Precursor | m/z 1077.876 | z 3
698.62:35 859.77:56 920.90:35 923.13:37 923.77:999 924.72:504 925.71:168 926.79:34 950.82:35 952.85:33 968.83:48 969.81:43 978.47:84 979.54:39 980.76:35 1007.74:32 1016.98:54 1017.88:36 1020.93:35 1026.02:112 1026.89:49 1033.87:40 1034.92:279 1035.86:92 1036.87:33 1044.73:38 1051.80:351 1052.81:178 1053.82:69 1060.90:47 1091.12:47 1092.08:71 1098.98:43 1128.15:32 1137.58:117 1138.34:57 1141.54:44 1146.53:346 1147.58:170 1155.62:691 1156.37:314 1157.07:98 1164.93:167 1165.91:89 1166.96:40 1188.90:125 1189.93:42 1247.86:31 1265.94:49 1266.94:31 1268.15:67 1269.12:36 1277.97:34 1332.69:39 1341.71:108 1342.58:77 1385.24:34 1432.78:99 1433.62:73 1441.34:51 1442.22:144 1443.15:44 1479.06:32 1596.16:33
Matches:
  TLLESHLGEALTSSGVEDDLLQPQFSIGM[Oxidation]K | good, 90%
Matched intensity: 40%; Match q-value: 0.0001; Precursor neutral mass: 3230.606 Da
What each peak is:
698.62 35 y6
859.77 56 ?
920.90 35 b18(2+)
923.13 37 ?
923.77 999 y8
924.72 504 y8 13C
925.71 168 ?
926.79 34 ?
950.82 35 ?
952.85 33 ?
968.83 48 ?
969.81 43 ?
978.47 84 ?
979.54 39 ?
980.76 35 ?
1007.74 32 ?
1016.98 54 ?
1017.88 36 ?
1020.93 35 ?
1026.02 112 ?
1026.89 49 ?
1033.87 40 ?
1034.92 279 y19(2+) or b20(2+)
1035.86 92 ?
1036.87 33 ?
1044.73 38 ?
1051.80 351 y9 or b10
1052.81 178 ?
1053.82 69 ?
1060.90 47 ?
1091.12 47 ?
1092.08 71 ?
1098.98 43 ?
1128.15 32 ?
1137.58 117 ?
1138.34 57 ?
1141.54 44 ?
1146.53 346 b22-H2O(2+)
1147.58 170 ?
1155.62 691 ?
1156.37 314 ?
1157.07 98 ?
1164.93 167 y10 or b11
1165.91 89 ?
1166.96 40 ?
1188.90 125 ?
1189.93 42 ?
1247.86 31 ?
1265.94 49 b12
1266.94 31 b12 13C
1268.15 67 ?
1269.12 36 ?
1277.97 34 y11
1332.69 39 ?
1341.71 108 ?
1342.58 77 ?
1385.24 34 ?
1432.78 99 ?
1433.62 73 ?
1441.34 51 ?
1442.22 144 ?
1443.15 44 ?
1479.06 32 ?
1596.16 33 b16

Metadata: This one is from Selaginella moellendorffii. Recorded for this sample: run type: fraction series; material: green tissue; extract: native protein extract, size exclusion chromatography; fraction: SEC fraction 20. Enzyme used for proteolysis: trypsin. What were the spectra measured on? Orbitrap Fusion Lumos. Fragments were measured at unit resolution, so match them within 0.5 m/z.